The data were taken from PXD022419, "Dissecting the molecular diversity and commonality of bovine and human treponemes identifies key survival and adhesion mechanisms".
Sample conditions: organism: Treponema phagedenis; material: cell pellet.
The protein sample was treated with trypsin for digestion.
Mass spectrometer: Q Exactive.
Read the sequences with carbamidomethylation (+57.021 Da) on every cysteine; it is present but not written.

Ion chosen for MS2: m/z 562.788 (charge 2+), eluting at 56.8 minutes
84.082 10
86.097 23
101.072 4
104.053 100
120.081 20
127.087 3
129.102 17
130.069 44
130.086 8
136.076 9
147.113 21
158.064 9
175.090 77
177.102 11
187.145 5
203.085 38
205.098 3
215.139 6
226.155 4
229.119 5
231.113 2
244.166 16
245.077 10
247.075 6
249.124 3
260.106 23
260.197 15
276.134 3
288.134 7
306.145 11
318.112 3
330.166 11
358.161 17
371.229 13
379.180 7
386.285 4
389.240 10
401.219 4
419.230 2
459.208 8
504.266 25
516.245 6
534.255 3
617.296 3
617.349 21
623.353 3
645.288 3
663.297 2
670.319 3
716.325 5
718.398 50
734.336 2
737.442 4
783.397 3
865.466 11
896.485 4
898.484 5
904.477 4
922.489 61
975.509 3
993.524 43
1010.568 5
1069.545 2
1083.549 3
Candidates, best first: {"MAGFTLDELK": "99%"}
Formula: C50H81N11O16S
Theoretical neutral mass: 1123.5583 Da
Explained intensity: 81%
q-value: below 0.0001
Protein: Cysteine--tRNA ligase (cysS, A0A0B7GS82)
Position in protein: 165-174
Measured neutral mass: 1123.561 Da
Ion assignments: K-NH3 immonium 84.082, L/I immonium 86.097, M immonium 104.053, F immonium 120.081, y1-H2O 129.102, y1-NH3 130.086, y1 147.113, a2 175.090, int GF-CO 177.102, int TL-CO 187.145, b2 203.085, int GF 205.098, int TL 215.139, int LD 229.119, int FT-H2O 231.113, int DE 245.077, int FT 249.124, b3 260.106, y2 260.197, int AGF 276.134, int GFT-H2O 288.134, int GFT 306.145, int TLD 330.166, int LDE 358.161, y3-H2O 371.229, y3 389.240, int GFTL 419.230, int TLDE 459.208, y4 504.266, y5 617.349, y6 718.398, y7 865.466, y8-H2O 904.477, y8 922.489, y9-H2O 975.509, y9 993.524